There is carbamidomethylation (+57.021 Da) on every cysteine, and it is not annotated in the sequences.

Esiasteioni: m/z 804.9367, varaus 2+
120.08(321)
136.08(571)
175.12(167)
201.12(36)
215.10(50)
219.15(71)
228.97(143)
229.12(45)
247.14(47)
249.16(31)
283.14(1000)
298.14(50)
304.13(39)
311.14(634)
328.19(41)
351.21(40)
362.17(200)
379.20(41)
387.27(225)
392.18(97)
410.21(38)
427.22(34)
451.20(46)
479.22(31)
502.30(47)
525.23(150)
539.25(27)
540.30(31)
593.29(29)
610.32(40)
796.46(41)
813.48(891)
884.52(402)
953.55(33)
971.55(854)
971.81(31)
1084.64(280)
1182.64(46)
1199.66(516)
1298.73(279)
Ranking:
1) YFVDLSAPTLDLVR, 99%
Modifications: none; Precursor error: +1.8 ppm; Share of listed intensity explained: 91%; Bonds covered: 9 of 13; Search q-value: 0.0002; Residues the ladder does not order: Y1-F2, P8-L10, L12-V13
Matched peaks: 175.12 [y1]; 387.27 [y3]; 502.30 [y4]; 813.48 [y7]; 884.52 [y8]; 971.55 [y9]; 1084.64 [y10]; 1199.66 [y11]; 1298.73 [y12]; 311.14 [b2]; 410.21 [b3]; 525.23 [b4]; 953.55 [y9-H2O]; 1182.64 [y11-NH3]; 283.14 [a2]; 201.12 [int LS]; 215.10 [int VD]; 219.15 [int FV-CO]; 229.12 [int DL]; 247.14 [int FV]; 328.19 [int VDL]; 362.17 [int FVD]; 427.22 [int PTLD]; 540.30 [int PTLDL]; 120.08 [imm. F]; 136.08 [imm. Y]

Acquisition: Conditions of this sample: organism: Metallosphaera javensis and Candidatus Micrarchaeota ARM-1; material: whole cells; treatment: co-culture with symbiont ARM-1. Protease for the digest: trypsin. Measured on Orbitrap Exploris 480 (HCD).